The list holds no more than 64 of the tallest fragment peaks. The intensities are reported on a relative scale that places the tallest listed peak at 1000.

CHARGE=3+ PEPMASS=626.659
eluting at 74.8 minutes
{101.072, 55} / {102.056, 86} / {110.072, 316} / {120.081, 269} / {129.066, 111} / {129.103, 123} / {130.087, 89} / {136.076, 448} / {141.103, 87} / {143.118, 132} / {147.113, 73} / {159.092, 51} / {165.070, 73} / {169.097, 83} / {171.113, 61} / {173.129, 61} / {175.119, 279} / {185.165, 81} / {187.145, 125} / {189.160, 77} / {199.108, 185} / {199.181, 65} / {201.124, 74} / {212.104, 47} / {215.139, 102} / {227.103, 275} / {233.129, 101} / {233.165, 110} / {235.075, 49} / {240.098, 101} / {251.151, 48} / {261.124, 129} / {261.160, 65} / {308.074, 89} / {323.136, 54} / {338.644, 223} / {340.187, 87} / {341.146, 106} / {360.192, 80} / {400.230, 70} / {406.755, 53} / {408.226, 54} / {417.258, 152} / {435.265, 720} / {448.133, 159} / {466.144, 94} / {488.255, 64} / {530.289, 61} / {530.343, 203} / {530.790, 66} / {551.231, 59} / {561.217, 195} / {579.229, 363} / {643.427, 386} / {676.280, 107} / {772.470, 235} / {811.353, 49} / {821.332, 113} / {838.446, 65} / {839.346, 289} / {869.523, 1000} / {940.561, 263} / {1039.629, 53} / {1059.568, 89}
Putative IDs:
  M(ox)C(cam)GTLPYVAPELLK(gg)R, probability 0.99
Modified residues: oxidation on M1, carbamidomethylation on C2 and a diglycine remnant of ubiquitin on K14; Intensity explained: 71%; Backbone bonds with an ion: 12 of 14; Protein match: Serine/threonine-protein kinase Chk1 (CHEK1, O14757)
Ion assignments:
- y1+, 175.12
- y2+, 417.26
- y3+, 530.34
- y4+, 643.43
- y5+, 772.47
- y6+, 869.52
- y6++, 435.27
- y7+, 940.56
- y8+, 1039.63
- b2+, 308.07
- b4+, 466.14
- b5+, 579.23
- b6+, 676.28
- b7+, 839.35
- y2-NH3+, 400.23
- b4-H2O+, 448.13
- b5-H2O+, 561.22
- b7-H2O+, 821.33
- a5+, 551.23
- a7+, 811.35
- int AP-CO, 141.10
- int VA-CO, 143.12
- int AP, 169.10
- int VA, 171.11
- int TL-CO, 187.15
- int PE-CO, 199.11
- int TL, 215.14
- int PE, 227.10
- int PY-CO, 233.13
- int PY, 261.12
- int PEL, 340.19
- int PYV, 360.19
- Imm-E, 102.06
- Imm-Y, 136.08

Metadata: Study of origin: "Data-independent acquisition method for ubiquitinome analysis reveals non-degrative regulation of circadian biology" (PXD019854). Organism: Homo sapiens. Sample details: strain: U2OS; material: cells; treatment: MG132 (proteasome inhibitor); dose: 10 µM; time: 4 h; medium: DMEM with 10% fetal bovine serum; extract: diGly (K-ε-GG) antibody enrichment; fraction: pool P1. Digestion was done with trypsin. The fragmentation method was HCD, and the measurements were made on Q Exactive.